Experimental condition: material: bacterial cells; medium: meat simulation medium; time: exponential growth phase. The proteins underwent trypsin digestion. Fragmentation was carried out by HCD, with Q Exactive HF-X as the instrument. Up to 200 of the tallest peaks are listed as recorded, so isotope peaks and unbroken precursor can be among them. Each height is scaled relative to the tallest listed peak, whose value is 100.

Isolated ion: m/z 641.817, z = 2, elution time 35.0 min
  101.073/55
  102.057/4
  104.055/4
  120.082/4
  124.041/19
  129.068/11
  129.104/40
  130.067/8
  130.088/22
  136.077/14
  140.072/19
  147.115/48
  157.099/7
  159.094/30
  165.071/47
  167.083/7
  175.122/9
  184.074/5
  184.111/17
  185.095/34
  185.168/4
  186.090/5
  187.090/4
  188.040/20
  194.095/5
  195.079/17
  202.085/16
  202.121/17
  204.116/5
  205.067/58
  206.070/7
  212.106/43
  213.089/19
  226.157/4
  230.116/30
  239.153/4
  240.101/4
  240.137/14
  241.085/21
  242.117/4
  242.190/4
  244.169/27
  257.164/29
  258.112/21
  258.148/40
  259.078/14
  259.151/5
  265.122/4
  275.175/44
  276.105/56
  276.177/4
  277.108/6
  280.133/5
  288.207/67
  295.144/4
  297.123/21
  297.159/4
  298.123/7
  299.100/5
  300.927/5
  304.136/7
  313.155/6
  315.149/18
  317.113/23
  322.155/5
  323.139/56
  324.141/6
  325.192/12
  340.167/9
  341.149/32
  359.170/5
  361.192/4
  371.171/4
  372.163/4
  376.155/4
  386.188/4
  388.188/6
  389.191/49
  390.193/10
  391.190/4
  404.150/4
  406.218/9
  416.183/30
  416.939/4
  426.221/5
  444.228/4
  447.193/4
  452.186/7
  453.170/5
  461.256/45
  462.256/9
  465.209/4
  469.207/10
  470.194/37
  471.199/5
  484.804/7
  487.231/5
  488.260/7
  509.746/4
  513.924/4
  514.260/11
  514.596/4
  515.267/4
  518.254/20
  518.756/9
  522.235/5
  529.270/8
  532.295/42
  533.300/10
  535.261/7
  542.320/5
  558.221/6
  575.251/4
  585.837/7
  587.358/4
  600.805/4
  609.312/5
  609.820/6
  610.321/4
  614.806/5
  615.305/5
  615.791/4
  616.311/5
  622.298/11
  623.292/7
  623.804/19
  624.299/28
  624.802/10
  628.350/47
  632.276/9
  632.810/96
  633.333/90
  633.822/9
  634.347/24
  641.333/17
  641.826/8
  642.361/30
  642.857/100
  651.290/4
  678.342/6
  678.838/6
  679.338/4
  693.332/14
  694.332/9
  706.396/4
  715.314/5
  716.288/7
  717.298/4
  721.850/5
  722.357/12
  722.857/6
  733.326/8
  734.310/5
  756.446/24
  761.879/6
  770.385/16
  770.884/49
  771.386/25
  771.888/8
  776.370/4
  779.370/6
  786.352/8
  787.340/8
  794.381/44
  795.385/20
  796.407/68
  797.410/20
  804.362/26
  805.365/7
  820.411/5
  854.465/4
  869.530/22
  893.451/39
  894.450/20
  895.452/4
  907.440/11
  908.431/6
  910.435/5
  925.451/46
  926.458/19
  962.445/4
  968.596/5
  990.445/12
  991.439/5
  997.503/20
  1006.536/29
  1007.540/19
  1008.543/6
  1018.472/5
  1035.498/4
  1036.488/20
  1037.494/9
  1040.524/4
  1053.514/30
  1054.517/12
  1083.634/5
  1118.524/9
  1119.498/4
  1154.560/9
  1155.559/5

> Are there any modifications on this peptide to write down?
No modification to report.

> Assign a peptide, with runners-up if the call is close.
QTQEYTAWQK, probability 0.99

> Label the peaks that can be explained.
147.115 y1, 275.175 y2, 461.256 y3, 532.295 y4, 796.407 y6, 925.451 y7, 1053.514 y8, 1154.560 y9, 230.116 b2, 129.104 y1-H2O, 130.088 y1-NH3, 257.164 y2-H2O, 258.148 y2-NH3, 444.228 y3-NH3, 907.440 y7-H2O, 908.431 y7-NH3, 1035.498 y8-H2O, 1036.488 y8-NH3, 518.254 y8-H2O^2, 212.106 b2-H2O, 213.089 b2-NH3, 340.167 b3-H2O, 341.149 b3-NH3, 469.207 b4-H2O, 470.194 b4-NH3, 632.276 b5-H2O, 733.326 b6-H2O, 734.310 b6-NH3, 804.362 b7-H2O, 990.445 b8-H2O, 1119.498 b9-NH3, 101.073 a1, 202.121 a2, 632.810 precursor-H2O^2, 240.101 internal QE-H2O, 258.112 internal QE, 265.122 internal YT, 315.149 internal WQ, 386.188 internal AWQ, 102.057 E immonium, 136.077 Y immonium, 159.094 W immonium, 259.151 y2-NH3+i, 276.177 y2+i, 462.256 y3+i, 471.199 b4-NH3+i, 518.756 y8-H2O^2+i, 533.300 y4+i, 797.410 y6+i, 805.365 b7-H2O+i, 926.458 y7+i, 1037.494 y8-NH3+i, 1054.517 y8+i, 1155.559 y9+i